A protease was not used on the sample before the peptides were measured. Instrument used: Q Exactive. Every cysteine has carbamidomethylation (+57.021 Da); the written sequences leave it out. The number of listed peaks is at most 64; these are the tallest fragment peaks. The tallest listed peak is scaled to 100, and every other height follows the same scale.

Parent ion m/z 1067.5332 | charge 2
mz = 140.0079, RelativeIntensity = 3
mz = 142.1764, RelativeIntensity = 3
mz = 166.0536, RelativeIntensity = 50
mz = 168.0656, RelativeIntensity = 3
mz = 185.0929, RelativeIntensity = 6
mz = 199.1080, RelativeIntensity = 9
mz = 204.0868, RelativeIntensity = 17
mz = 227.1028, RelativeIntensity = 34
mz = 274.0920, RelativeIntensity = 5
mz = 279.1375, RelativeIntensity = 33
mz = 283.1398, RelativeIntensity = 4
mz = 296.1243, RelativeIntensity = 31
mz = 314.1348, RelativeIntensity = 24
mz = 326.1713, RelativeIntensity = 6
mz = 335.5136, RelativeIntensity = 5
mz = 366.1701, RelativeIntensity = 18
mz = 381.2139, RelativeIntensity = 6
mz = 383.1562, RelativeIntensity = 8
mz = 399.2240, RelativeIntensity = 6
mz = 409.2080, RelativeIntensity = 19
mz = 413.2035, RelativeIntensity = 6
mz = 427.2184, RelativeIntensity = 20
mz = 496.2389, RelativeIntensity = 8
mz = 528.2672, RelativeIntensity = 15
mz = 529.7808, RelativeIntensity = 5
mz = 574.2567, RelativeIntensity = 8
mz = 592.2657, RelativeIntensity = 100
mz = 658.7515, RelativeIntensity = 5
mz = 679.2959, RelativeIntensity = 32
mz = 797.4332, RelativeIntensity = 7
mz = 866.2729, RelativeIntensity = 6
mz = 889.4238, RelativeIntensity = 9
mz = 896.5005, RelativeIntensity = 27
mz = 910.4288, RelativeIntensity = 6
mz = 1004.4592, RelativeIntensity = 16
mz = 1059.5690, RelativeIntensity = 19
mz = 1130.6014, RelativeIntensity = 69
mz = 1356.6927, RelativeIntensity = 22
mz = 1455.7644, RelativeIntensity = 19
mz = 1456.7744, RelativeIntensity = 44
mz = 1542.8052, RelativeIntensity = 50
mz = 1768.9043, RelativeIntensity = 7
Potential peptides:
  KLGPCLQVYAPEVSPESIM[Oxidation] [confident, 99%]
Modified residues: oxidation on M19
Chemical formula: C94H152N22O30S2
Calculated monoisotopic mass: 2133.0486 Da
Error: +1.5 ppm
Explained intensity: 79%
Bonds covered: 10 of 18
Protein's organism: Mus musculus
Residues the ladder does not order: K1-Q7, P11-E12, P15-E16
Annotated peaks:
166.0536 y(1)
185.0929 int(SP)
199.1080 int(PE-CO)
227.1028 int(PE)
279.1375 y(2)
296.1243 int(SPE-H2O)
314.1348 int(SPE)
326.1713 int(PEV)
366.1701 y(3)
413.2035 int(PEVS)
427.2184 int(PESI)
528.2672 y(5)-CH4SO
574.2567 y(5)-H2O
592.2657 y(5)
679.2959 y(6)
797.4332 b(7)
896.5005 b(8)
1004.4592 y(9)
1059.5690 b(9)
1130.6014 b(10)
1356.6927 b(12)
1455.7644 b(13)
1542.8052 b(14)
1768.9043 b(16)